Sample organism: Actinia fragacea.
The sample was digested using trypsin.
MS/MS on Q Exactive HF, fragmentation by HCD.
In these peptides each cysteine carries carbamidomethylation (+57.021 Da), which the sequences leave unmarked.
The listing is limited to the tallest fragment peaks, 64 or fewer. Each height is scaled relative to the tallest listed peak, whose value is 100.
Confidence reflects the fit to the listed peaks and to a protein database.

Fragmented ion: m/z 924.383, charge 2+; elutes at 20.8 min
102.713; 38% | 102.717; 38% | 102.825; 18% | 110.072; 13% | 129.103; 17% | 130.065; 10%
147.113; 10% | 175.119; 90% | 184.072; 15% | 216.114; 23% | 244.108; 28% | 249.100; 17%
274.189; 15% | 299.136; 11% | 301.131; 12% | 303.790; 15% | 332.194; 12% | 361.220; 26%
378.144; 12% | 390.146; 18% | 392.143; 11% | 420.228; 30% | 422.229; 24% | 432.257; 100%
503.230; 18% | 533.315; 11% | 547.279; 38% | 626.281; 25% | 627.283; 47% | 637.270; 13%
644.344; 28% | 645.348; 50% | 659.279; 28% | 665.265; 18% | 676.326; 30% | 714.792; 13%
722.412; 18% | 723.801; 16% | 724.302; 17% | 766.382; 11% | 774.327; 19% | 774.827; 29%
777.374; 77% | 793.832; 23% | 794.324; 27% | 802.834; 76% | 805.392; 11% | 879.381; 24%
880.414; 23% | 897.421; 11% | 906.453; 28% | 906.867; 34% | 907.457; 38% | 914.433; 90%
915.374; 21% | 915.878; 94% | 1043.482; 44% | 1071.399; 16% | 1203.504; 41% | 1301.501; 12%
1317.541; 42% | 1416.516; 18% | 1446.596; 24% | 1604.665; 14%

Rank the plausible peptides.
GWGTENCEHTEDASVR (confidence 0.99)

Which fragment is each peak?
y1 = 175.119; y2 = 274.189; y3 = 361.220; y4 = 432.257; y5 = 547.279; y6 = 676.326; y7 = 777.374; y8 = 914.433; y9 = 1043.482; y10 = 1203.504; y11 = 1317.541; y11^2 = 659.279; y12 = 1446.596; y12^2 = 723.801; y13^2 = 774.327; y14 = 1604.665; y14^2 = 802.834; b2 = 244.108; b3 = 301.131; b9 = 1071.399; b11 = 1301.501; b12 = 1416.516; y12-H2O^2 = 714.792; y14-H2O^2 = 793.832; y14-NH3^2 = 794.324; a2 = 216.114; p-H2O^2 = 915.374; p-NH3^2 = 915.878; imm(H) = 110.072; y12^2 iso1 = 724.302; y13^2 iso1 = 774.827

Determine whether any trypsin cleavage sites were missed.
No missed sites.

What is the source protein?
Deleted in malignant brain tumors 1 protein-like (LOC116299620, A0A6P8IDD0, Actinia tenebrosa), residues 953 to 968.

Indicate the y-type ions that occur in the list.
y1, y2, y3, y4, y5, y6, y7, y8, y9, y10, y11, y12, y13 and y14.

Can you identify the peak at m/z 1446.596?
The ion at m/z 1446.596 is y12, corresponding to the last 12 residues (ENCEHTEDASVR), charge 1+.